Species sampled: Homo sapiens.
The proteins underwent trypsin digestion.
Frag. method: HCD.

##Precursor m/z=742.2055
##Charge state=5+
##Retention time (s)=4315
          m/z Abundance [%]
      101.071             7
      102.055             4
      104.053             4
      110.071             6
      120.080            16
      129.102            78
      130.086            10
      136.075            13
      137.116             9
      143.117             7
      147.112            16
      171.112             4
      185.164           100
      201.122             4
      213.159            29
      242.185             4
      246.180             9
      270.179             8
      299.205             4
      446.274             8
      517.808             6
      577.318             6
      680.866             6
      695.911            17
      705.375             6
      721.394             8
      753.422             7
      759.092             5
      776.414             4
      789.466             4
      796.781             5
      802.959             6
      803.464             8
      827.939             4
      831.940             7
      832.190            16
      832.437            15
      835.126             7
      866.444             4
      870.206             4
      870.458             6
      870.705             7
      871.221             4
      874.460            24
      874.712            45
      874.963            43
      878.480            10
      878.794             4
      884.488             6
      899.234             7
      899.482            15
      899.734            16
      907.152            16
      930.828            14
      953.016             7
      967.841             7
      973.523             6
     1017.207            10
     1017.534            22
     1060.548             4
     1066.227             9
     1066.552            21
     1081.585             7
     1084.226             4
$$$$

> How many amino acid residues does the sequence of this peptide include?
The peptide has 32 residues.

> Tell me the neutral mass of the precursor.
Take the m/z, subtract 1.00728, multiply what remains by 5, and you get 3705.991 Da.

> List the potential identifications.
#1 LVGLKFMQASEDLLKEHYVDLKDRPFFAGLVK, 99%

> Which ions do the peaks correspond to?
101.071	Imm-Q
102.055	Imm-E
104.053	Imm-M
110.071	Imm-H
120.080	Imm-F
129.102	y1-18
130.086	y1-17
136.075	Imm-Y
143.117	int. GL-28
147.112	y1
171.112	int. GL
185.164	a2
213.159	b2
242.185	a3
246.180	y2
270.179	b3
299.205	int. GLK
446.274	int. GLKF
517.808	y9(2+)
695.911	y12(2+)
721.394	y18(3+)
753.422	y13(2+)
759.092	y19(3+)
789.466	b7
796.781	y20(3+)
802.959	y14(2+)
803.464	y14(2+) iso1
835.126	y21(3+)
884.488	y15(2+)
907.152	y23(3+)
930.828	y24(3+)
953.016	y16(2+)
973.523	y25(3+)
1017.207	y26(3+)
1017.534	y17(2+)
1066.227	y27(3+)
1066.552	y27(3+) iso1
1081.585	y18(2+)

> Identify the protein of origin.
Nucleoside diphosphate kinase A (NME1, P15531), residues 35 to 66.